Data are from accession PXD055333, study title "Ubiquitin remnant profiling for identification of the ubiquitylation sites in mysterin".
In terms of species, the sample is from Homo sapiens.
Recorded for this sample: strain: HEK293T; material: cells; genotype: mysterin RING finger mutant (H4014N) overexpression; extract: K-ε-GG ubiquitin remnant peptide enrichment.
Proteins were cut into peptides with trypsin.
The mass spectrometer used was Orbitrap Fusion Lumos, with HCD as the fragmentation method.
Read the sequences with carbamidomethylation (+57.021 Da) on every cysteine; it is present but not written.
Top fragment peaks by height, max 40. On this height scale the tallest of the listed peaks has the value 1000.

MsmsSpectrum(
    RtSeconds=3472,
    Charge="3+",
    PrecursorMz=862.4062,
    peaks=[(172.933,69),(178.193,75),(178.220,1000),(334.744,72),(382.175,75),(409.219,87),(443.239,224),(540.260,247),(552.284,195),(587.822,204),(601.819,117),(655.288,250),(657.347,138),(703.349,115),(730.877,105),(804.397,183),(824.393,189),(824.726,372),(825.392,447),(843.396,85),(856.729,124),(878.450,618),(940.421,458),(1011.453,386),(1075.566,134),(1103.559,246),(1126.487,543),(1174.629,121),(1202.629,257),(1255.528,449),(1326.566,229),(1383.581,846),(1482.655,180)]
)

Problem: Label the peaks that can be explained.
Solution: y3 +AYR = 409.219; y4 +M = 540.260; y5 +D = 655.288; y7 +GI = 825.392; y8 +D = 940.421; y9 +A = 1011.453; y10 +D = 1126.487; y11 +E = 1255.528; y12 +A = 1326.566; y13 +G = 1383.581; y14 +V = 1482.655; y23 3+ = 843.396; b5 = 443.239; b7 +PY = 703.349; b8 +T = 804.397; b10 +GK[+114.0429] = 1103.559; b10 2+ = 552.284; b11 +V = 1202.629; b11 2+ = 601.819; a10 = 1075.566; a11 = 1174.629; prec-NH3 3+ = 856.729

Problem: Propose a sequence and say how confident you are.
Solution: GTGARPYTGK[+114.0429]VGAEDADGIDMAYR
Match probability: 99%